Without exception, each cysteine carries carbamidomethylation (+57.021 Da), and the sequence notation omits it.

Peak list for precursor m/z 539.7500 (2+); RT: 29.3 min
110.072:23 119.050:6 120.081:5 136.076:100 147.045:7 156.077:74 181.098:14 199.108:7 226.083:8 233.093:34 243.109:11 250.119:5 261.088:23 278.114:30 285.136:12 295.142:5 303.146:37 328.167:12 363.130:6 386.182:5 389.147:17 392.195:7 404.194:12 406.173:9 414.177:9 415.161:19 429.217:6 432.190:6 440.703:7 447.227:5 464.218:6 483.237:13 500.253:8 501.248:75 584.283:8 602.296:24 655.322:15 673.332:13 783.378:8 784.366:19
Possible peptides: {"YNQATPTFH": 0.90}
Formula: C49H67N13O15; Mass error: -2.3 ppm; Share of listed intensity explained: 82%; Source protein: Ena/VASP-like protein (EVL, Q9UI08); Location: 71-79; Residues whose order the peaks leave open: Y1-N2
Matched peaks:
mz,ion
110.072,Imm-H
120.081,Imm-F
136.076,Imm-Y
156.077,y1
181.098,int(TP-18)
199.108,int(TP)
243.109,int(NQ)
250.119,a2
261.088,b2-17
278.114,b2
285.136,y2-18
303.146,y2
328.167,y6-18(2+)
386.182,y3-18
389.147,b3-17
392.195,y7-18(2+)
404.194,y3
406.173,b3
447.227,int(TPTF)
483.237,y4-18
501.248,y4
584.283,y5-18
602.296,y5
655.322,y6-18
673.332,y6
783.378,y7-18
784.366,y7-17

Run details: Biological source: Homo sapiens. Note that fragmentation was by HCD.